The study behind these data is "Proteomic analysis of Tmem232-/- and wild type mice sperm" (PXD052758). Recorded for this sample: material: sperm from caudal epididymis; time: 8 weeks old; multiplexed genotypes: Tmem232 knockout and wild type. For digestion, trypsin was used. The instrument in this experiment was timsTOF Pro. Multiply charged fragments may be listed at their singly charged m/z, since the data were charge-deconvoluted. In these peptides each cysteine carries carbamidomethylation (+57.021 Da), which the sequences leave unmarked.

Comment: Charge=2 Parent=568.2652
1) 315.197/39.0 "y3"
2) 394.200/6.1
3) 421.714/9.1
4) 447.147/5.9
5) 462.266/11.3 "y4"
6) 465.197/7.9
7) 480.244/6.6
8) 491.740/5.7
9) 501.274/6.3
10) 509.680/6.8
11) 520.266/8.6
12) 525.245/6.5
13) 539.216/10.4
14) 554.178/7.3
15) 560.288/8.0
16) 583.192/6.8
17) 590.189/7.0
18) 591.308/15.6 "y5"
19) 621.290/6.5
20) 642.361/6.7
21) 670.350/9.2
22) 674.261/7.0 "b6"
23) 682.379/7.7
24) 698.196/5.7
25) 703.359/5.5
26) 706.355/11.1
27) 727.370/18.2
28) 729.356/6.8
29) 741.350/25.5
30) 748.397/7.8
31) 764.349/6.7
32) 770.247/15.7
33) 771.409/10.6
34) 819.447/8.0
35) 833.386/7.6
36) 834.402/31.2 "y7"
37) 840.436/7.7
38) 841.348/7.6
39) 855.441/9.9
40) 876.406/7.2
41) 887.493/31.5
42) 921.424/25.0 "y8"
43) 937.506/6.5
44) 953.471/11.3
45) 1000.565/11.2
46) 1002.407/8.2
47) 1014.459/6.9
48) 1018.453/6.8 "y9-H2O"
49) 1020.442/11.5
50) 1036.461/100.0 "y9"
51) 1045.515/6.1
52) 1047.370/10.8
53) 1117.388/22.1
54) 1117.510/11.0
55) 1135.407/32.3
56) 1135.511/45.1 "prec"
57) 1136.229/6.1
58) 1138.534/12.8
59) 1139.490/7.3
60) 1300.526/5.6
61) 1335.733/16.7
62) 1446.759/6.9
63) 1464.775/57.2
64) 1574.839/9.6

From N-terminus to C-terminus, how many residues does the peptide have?
The peptide has 10 residues.

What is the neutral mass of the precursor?
A neutral mass of 1134.516 Da follows from (m/z − 1.00728) × 2.

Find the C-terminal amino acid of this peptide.
K = lysine.

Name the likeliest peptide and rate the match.
#1 VN[+0.9840]SDQEFPAK [99%]

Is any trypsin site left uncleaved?
There are none.

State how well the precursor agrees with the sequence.
The mass error is -3.1 ppm, as the calculated m/z is 568.2669.